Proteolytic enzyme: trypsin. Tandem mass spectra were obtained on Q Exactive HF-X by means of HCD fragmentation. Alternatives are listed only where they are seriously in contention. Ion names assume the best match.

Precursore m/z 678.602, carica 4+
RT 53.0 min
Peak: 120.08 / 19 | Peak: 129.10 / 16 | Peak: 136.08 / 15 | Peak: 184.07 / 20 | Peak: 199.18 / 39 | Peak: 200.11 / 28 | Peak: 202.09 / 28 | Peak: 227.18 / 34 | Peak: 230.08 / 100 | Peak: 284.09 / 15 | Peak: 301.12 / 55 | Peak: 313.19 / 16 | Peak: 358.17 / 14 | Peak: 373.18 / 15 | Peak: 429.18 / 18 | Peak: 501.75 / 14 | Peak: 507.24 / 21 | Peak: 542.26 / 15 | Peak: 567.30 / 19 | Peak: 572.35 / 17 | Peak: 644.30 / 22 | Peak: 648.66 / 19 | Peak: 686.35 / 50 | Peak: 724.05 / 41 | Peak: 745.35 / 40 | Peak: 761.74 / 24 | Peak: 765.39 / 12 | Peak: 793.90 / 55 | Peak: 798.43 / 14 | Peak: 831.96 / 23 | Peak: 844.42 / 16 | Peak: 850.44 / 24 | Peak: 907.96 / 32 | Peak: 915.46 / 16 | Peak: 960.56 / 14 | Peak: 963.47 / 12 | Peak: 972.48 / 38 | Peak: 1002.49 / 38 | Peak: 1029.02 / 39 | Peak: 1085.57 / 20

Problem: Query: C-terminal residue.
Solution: Residue: arginine (R).

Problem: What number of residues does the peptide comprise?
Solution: Its length is 25 residues.

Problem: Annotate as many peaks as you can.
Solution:
m/z 199.18: internal-LL-28
m/z 200.11: internal-AQ
m/z 202.09: a2
m/z 227.18: internal-LL
m/z 230.08: b2
m/z 284.09: b3-17
m/z 301.12: b3
m/z 313.19: internal-AQL
m/z 358.17: internal-LED
m/z 373.18: y6^2
m/z 429.18: b4
m/z 501.75: y9^2
m/z 507.24: y4
m/z 542.26: b5
m/z 567.30: y16^3
m/z 644.30: y5
m/z 648.66: y18^3
m/z 686.35: y19^3
m/z 724.05: y20^3
m/z 745.35: y6
m/z 761.74: y21^3
m/z 765.39: y14^2
m/z 793.90: y15^2
m/z 844.42: y7
m/z 850.44: y16^2
m/z 907.96: y17^2
m/z 915.46: y8
m/z 963.47: y18-18^2
m/z 972.48: y18^2
m/z 1002.49: y9
m/z 1029.02: y19^2
m/z 1085.57: y20^2

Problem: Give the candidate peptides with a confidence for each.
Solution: {"NDAQLLLEDIGGKDNISAVTHC[Carbamidomethyl]ATR": "99%"}

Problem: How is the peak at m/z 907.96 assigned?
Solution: m/z 907.96: y17^2, the last 17 residues (DIGGKDNISAVTHCATR), charge 2+.